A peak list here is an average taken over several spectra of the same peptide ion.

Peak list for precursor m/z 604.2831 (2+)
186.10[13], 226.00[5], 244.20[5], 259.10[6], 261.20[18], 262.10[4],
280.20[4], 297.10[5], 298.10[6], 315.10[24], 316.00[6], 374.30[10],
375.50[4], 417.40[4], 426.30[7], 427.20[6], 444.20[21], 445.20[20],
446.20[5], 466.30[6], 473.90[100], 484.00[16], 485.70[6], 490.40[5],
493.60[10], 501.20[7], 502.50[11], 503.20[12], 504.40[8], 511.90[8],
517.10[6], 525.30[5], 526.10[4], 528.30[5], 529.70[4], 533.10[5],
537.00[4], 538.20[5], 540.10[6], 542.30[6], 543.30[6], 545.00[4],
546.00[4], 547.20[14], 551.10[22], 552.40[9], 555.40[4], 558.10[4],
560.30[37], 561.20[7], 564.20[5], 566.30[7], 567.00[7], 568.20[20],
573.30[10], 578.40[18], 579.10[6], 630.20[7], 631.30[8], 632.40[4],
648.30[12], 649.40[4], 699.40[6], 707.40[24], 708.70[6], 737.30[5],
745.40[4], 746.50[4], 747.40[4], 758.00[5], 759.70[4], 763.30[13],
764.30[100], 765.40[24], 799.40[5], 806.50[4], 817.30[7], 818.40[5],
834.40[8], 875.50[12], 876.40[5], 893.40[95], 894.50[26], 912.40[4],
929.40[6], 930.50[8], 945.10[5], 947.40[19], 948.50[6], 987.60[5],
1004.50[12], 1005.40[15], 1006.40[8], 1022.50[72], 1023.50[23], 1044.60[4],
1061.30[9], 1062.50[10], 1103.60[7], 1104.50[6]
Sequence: NAEEGFDALNK
Estimated confidence: high, 99%
Mods: none; Monoisotopic mass: 1206.5517 Da; Intensity explained: 56%; Bond coverage: 9 of 10; Source protein: Heat shock protein 104 (hsp104, O94641); Organism: Schizosaccharomyces pombe; Order not fixed by the main ion series: N10-K11
Fragment annotation: {"261.20": "y2", "374.30": "y3", "560.30": "y5", "707.40": "y6", "764.30": "y7", "893.40": "y8", "1022.50": "y9", "547.20": "y10++", "186.10": "b2", "315.10": "b3", "444.20": "b4", "501.20": "b5", "648.30": "b6", "763.30": "b7", "834.40": "b8", "947.40": "b9", "542.30": "y5-H2O", "543.30": "y5-NH3", "875.50": "y8-H2O", "1004.50": "y9-H2O", "1005.40": "y9-NH3", "297.10": "b3-H2O", "298.10": "b3-NH3", "630.20": "b6-H2O", "631.30": "b6-NH3", "817.30": "b8-NH3", "929.40": "b9-H2O", "561.20": "y5 13C", "632.40": "b6-NH3 13C", "649.40": "b6 13C", "765.40": "y7 13C", "894.50": "y8 13C", "948.50": "b9 13C", "1006.40": "y9-NH3 13C", "1023.50": "y9 13C"}

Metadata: Sample origin: Schizosaccharomyces pombe. Fragmentation | CID. The fragment scans are low resolution (about ±0.5 m/z).